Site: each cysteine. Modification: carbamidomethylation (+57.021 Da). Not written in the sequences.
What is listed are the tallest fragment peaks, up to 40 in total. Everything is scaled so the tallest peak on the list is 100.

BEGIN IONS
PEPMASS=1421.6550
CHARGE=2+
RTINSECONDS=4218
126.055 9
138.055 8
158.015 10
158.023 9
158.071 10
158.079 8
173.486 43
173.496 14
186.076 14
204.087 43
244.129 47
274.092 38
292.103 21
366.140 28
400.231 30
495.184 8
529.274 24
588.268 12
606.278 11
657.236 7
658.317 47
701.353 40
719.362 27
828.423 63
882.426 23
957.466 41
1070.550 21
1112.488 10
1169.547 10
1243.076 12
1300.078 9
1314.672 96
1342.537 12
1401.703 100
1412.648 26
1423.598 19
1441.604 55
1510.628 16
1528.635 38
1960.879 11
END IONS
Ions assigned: 244.129 -> y2 | 400.231 -> y3 | 529.274 -> y4 | 588.268 -> b5-H2O | 606.278 -> b5 | 658.317 -> y5 | 701.353 -> y12²⁺ | 719.362 -> b6 | 828.423 -> y7 | 882.426 -> b7 | 957.466 -> y8 | 1070.550 -> y9 | 1112.488 -> b9 | 1169.547 -> y20²⁺ | 1243.076 -> y21²⁺ | 1314.672 -> y11 | 1342.537 -> b11 | 1401.703 -> y12 | 1412.648 -> precursor-H2O²⁺ | 1423.598 -> b12-H2O | 1441.604 -> b12 | 1510.628 -> b13-H2O | 1528.635 -> b13 | 1960.879 -> y17
Candidate: DLEFTIYDDDDVSPFLEGLEERPQ
Estimated confidence: very strong, 99%
Mods: none
Monoisotopic mass: 2841.2869 Da
Mass error: +3.0 ppm
Explained intensity: 74%
Backbone bonds with an ion: 16 of 23
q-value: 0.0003
Organism: Homo sapiens
Termini: one end was not made by the enzyme
Residues whose order the peaks leave open: D1-E3, P14-F15, G18-L19, P23-Q24

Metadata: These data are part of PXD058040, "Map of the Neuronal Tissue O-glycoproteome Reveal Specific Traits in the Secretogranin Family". The analysed material came from Homo sapiens. The study maps GalNAc-type O-glycosylation and glycosaminoglycan (GAG) attachment sites on neuronal proteins. These runs analyse GAG-glycopeptides from the secretome of wild-type SH-SY5Y neuroblastoma cells, used to identify GAG attachment sites, for example on Chromogranin A. Sample conditions: strain: SH-SY5Y; material: conditioned culture medium (secretome); genotype: wild type; medium: serum-free RPMI. Cleavage enzyme: trypsin. Which instrument and fragmentation? Orbitrap Fusion and HCD.